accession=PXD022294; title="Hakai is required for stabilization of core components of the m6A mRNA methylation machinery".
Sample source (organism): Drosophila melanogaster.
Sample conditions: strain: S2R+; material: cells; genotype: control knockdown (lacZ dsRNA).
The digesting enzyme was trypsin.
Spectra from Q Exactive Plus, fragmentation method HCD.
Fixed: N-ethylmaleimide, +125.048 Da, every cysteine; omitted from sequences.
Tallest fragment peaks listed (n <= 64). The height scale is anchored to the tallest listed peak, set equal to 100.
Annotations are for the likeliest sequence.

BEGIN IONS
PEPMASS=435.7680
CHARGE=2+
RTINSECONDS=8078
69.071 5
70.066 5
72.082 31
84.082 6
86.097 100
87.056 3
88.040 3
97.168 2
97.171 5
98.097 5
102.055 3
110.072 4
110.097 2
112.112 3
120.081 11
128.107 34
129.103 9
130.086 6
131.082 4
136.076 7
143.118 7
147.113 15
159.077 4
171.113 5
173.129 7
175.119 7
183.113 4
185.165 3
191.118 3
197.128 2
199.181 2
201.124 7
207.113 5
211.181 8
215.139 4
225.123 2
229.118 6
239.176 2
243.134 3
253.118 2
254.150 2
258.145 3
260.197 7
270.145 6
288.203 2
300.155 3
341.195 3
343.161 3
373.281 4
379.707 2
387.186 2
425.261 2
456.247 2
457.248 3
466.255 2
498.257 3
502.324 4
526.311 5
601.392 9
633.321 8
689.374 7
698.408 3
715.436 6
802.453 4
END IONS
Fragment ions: imm L/I 86.097, a1 128.107, imm V 72.082, y1 147.113, y5 601.392, y1-18 129.103, int VE-28 201.124, y2 260.197, imm K-17 84.082, y6 715.436, b2 270.145, int VE 229.118, y1-17 130.086, y4 502.324, int EI-28 215.139, y3 373.281, int EI 243.134, int NVE 343.161, imm E 102.055, y6-17 698.408, b4 498.257, imm N 87.056, int EI-18 225.123, int NVEI 456.247, b2-17 253.118
Candidate sequences:
  [+42.0106]-LNVEIIK - 85%
Formula: C40H71N9O12 | Calculated mass: 869.5222 Da | Mass error: -0.9 ppm | Intensity explained: 62% | Bonds covered: 6 of 6 | Precursor neutral mass: 869.521 Da | Order not shown by the fragments: none